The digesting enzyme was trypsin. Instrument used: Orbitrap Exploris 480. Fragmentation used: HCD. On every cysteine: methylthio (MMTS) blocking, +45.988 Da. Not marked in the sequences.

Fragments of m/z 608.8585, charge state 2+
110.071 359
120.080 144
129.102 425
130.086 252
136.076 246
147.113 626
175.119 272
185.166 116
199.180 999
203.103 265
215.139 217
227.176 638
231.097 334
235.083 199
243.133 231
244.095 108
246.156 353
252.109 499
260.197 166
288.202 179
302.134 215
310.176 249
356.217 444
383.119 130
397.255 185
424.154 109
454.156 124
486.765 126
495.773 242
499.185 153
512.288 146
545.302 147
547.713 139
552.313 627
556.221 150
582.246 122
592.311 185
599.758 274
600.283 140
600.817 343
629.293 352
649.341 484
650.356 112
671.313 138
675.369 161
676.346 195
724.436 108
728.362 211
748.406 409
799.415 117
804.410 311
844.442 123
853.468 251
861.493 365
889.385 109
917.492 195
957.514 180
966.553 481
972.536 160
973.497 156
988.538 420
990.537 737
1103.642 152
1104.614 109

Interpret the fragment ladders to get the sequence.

The precursor m/z of 608.8585 at charge 2+ translates to a neutral mass of 1215.702 Da.

The y ladder begins at 19.018 (water plus a proton) and is read from the C-terminus:
y1 147.113: +128.095 = K
y2 260.197: +113.084 = L/I
y3 397.255: +137.058 = H
y5 649.341: +252.086 = a gap that could be D + H
y6 748.406: +99.065 = V
y7 861.493: +113.087 = L/I
y8 990.537: +129.044 = E
How far from the last y ion to MH+? 226.17 = a mass that would fit L/I + L/I

b series read N-terminus first; origin at a proton (1.007):
b2 227.176: +226.169 = a mass that would fit L/I + L/I
b3 356.217: +129.041 = E
b? 957.514: +601.297 = a gap that this step does not resolve
MH+ minus water minus the last b ion: 241.19 = a gap that could be K + L/I

Together the steps give <226.169>ELV<252.086>HLK, with each open stretch written as its mass. L is written for L/I.

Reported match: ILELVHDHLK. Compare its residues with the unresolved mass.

IL weighs 226.168, for the gap of 226.169.
HD weighs 252.086, for the gap of 252.086.
The peptide's calculated mass is 1215.698 Da.

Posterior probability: 0.99
Fragment matches: imm(H) = 110.071, y1-18 = 129.102, y1-17 = 130.086, y1 = 147.113, a2 = 199.180, int(LE-28) = 215.139, b2 = 227.176, int(LE) = 243.133, y2 = 260.197, b3 = 356.217, y3 = 397.255, y8-18(2+) = 486.765, y8(2+) = 495.773, y9(2+) = 552.313, y5 = 649.341, y6 = 748.406, y7 = 861.493, b8 = 957.514, y8 = 990.537
Another precursor seems to contribute: TEALEALQSEK [z=2] - b2 = 231.097, b3 = 302.134, y6 = 675.369, y7 = 804.410, y8 = 917.492